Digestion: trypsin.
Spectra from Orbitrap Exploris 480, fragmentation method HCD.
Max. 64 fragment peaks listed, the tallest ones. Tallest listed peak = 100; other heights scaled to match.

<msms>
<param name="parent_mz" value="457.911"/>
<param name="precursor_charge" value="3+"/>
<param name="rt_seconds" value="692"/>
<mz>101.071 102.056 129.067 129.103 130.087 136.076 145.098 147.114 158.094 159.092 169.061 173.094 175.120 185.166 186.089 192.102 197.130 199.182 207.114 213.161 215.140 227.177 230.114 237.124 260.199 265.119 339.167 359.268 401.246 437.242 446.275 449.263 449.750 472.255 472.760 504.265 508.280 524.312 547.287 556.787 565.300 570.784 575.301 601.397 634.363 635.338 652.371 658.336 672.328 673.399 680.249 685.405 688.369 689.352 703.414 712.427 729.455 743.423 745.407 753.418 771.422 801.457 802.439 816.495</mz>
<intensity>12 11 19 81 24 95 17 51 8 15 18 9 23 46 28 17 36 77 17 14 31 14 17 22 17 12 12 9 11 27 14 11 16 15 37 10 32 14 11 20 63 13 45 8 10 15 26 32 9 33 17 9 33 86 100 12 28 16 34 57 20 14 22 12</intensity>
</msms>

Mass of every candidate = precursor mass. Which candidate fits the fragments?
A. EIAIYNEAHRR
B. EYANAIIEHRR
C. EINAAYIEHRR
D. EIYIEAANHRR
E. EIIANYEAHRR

The peptide is EINAAYIEHRR (C).

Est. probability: 99%
Peak identities:
102.056 → a1
136.076 → Y immonium
158.094 → y1-NH3
175.120 → y1
215.140 → a2
339.167 → b3-H2O
437.242 → y6++
472.760 → y7++
508.280 → y8++
556.787 → y9-NH3++
565.300 → y9++